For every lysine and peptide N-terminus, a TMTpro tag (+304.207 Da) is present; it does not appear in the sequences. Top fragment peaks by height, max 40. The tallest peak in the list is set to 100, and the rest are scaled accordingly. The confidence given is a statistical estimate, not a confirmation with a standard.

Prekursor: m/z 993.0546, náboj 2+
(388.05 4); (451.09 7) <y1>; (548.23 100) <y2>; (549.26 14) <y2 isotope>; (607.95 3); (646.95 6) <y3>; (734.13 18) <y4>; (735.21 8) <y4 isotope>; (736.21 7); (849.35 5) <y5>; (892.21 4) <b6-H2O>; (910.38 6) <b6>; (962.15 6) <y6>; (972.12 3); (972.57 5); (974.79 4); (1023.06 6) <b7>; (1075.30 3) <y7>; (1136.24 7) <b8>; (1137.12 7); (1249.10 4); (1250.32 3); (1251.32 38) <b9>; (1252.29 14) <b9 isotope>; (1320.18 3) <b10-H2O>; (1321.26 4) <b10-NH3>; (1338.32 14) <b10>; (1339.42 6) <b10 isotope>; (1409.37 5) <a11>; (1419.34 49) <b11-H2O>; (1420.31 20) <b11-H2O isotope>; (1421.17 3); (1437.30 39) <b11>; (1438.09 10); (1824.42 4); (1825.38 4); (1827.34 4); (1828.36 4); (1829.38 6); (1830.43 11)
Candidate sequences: {"NTSESSLLDSVPK": 0.99}
PTMs: only the fixed ones; Molecular formula: C73[13C]14H147N17[15N]4O30; Calculated monoisotopic mass: 1984.0974 Da; Explained intensity: 82%; Cleavages seen: 7 of 12; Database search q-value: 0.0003; Measured neutral mass: 1984.095 Da

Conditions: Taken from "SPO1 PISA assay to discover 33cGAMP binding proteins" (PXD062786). The material is from Bacillus phage SPO1. Sample conditions: material: phage-infected cell lysate; extract: soluble protein after heat treatment (PISA); multiplexed conditions: buffer control, 3′3′-cGAMP 200 µM, 3′3′-cGG 200 µM; heat gradient 48–58 °C. The protein sample was treated with trypsin for digestion. The instrument was Orbitrap Eclipse, and the fragmentation method was CID. MS2 resolution: low (0.5 m/z tolerance).